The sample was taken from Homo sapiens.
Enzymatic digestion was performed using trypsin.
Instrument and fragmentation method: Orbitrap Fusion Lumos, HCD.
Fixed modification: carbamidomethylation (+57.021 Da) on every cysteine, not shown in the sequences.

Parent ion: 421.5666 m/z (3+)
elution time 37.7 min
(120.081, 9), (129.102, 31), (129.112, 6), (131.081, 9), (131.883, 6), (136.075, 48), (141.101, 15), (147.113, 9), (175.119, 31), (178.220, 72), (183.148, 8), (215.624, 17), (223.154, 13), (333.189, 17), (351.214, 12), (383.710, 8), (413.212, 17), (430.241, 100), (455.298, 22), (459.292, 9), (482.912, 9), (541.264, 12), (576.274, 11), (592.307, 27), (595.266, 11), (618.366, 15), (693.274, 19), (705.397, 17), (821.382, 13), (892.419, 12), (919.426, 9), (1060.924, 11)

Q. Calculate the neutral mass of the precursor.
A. Evaluating 3 × (m/z − 1.00728) gives 1261.678 Da.

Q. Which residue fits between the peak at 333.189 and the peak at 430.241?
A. Measured gap 97.052 versus residue mass 97.053: a match to proline (P).

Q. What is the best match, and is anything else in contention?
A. K(+114.04)VIYSQPSAR [near certain, 99%]

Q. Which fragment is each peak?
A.
- 136.08: Y immonium
- 175.12: y1
- 215.62: y4^2
- 333.19: y3
- 413.21: y4-NH3
- 430.24: y4
- 455.30: b3
- 618.37: b4
- 705.40: b5